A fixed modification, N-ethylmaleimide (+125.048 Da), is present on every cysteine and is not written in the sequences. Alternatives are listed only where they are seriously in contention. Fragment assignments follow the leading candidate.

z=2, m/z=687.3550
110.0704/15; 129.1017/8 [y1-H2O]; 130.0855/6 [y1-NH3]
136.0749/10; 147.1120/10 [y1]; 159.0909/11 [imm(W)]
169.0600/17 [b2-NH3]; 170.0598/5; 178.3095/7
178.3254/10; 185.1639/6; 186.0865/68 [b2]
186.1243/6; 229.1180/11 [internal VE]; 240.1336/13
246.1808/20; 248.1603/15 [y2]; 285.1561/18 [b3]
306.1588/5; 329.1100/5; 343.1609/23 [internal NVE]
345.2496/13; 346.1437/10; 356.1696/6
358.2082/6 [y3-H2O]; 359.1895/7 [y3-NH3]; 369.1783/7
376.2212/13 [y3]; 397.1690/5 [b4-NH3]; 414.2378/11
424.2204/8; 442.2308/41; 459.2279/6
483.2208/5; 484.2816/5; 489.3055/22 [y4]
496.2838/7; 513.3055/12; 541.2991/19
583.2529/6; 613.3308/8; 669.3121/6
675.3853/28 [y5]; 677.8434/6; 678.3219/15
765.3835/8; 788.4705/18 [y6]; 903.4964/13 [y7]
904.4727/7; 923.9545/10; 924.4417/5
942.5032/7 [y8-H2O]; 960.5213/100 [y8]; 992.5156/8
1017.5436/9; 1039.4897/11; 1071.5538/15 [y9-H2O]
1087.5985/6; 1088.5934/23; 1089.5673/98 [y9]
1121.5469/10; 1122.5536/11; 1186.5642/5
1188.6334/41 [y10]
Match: ANVEGDLWLQTK, probability 0.99
Mods: none; Chemical formula: C61H96N16O20; Precursor error: -2.4 ppm; Explained intensity: 58%; Bond coverage: 10 of 11; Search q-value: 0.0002; Neutral mass: 1372.695 Da

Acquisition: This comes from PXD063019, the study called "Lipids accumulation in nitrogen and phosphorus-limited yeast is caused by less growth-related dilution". The study covers Yarrowia lipolytica and Rhodotorula toruloides. Sample conditions: strain: IFO0880; material: cells; method: label-free data-dependent acquisition, Orbitrap Fusion Lumos. enzyme=trypsin. Precursors were fragmented using HCD.